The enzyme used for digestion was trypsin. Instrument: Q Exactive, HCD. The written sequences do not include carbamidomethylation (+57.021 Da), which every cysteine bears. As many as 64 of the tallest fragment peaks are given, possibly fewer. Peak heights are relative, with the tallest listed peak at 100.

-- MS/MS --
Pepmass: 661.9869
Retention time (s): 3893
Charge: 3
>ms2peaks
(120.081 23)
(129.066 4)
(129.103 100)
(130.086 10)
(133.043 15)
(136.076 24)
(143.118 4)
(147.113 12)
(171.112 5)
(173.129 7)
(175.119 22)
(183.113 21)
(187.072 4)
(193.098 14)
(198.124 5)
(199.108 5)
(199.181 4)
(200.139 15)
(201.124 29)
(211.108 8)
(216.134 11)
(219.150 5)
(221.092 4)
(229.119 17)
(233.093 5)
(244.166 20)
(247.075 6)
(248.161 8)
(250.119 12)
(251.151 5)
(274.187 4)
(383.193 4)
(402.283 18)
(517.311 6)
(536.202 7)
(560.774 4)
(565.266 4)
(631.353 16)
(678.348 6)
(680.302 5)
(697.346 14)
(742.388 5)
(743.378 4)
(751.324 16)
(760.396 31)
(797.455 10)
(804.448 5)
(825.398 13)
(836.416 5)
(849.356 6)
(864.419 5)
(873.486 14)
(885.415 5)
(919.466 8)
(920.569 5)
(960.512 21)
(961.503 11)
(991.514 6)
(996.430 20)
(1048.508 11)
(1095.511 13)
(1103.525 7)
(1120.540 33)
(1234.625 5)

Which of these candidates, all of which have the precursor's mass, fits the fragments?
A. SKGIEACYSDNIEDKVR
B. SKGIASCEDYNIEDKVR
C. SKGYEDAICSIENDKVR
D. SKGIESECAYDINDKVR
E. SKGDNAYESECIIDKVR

Answer: C
How many b and y ions match? 7 for A, 6 for B, 14 for C, 6 for D and 5 for E.

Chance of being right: 0.98
Assigned peaks: {"175.119": "y1", "274.187": "y2", "402.283": "y3", "517.311": "y4", "631.353": "y5", "760.396": "y6", "873.486": "y7", "960.512": "y8", "1120.540": "y9", "560.774": "y9++", "216.134": "b2", "565.266": "b5", "751.324": "b7", "864.419": "b8", "742.388": "y6-H2O", "743.378": "y6-NH3", "1103.525": "y9-NH3", "198.124": "b2-H2O", "199.108": "b2-NH3", "836.416": "a8", "133.043": "imm(C(cam))", "136.076": "imm(Y)"}